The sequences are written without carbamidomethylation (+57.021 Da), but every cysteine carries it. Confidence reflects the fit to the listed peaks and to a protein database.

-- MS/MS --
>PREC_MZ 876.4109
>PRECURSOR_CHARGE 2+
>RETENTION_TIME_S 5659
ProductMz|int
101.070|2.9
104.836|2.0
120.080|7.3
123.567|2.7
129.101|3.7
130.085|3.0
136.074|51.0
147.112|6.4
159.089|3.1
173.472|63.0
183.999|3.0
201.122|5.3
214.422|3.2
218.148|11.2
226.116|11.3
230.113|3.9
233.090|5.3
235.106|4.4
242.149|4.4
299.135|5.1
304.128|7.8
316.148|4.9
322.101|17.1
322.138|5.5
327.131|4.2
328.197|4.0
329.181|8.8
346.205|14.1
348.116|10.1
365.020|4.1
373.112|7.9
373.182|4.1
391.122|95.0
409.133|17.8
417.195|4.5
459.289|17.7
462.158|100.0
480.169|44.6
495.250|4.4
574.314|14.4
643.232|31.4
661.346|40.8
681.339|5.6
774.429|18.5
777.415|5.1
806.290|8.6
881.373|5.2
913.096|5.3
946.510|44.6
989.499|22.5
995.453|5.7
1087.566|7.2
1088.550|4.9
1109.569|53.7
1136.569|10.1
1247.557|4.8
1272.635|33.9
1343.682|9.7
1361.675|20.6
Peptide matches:
  (carb)-DYSAYYATISDLQAK: 90%
Formula: C78H114N18O28
Calculated monoisotopic mass: 1750.8050 Da
Intensity explained: 75%
Backbone bonds with an ion: 12 of 14
Precursor neutral mass: 1750.807 Da
Marked peaks: 101.07 (imm Q) | 129.10 (y1-H2O) | 130.09 (y1-NH3) | 136.07 (imm Y) | 147.11 (y1) | 201.12 (y2-NH3) | 218.15 (y2) | 235.11 (int(AY)) | 242.15 (int(LQ)) | 299.14 (int(YY-CO)) | 304.13 (int(YSA-H2O)) | 316.15 (int(ISD)) | 322.10 (b2) | 322.14 (int(YSA)) | 327.13 (int(YY)) | 328.20 (y3-H2O) | 329.18 (y3-NH3) | 346.21 (y3) | 391.12 (b3-H2O) | 409.13 (b3) | 417.20 (int(TISD)) | 459.29 (y4) | 462.16 (b4-H2O) | 480.17 (b4) | 574.31 (y5) | 643.23 (b5) | 661.35 (y6) | 774.43 (y7) | 806.29 (b6) | 946.51 (y9) | 1109.57 (y10) | 1272.64 (y11) | 1343.68 (y12)

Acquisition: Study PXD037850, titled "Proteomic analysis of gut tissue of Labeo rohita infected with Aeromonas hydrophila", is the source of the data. Source species: Labeo rohita. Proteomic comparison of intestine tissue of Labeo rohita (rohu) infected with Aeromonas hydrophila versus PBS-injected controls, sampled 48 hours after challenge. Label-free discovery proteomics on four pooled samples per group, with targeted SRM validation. Sample details: material: intestine tissue; treatment: vehicle (PBS injection); time: 48 hours post infection. Proteolytic enzyme: trypsin. Data were collected with HCD fragmentation on Orbitrap Fusion.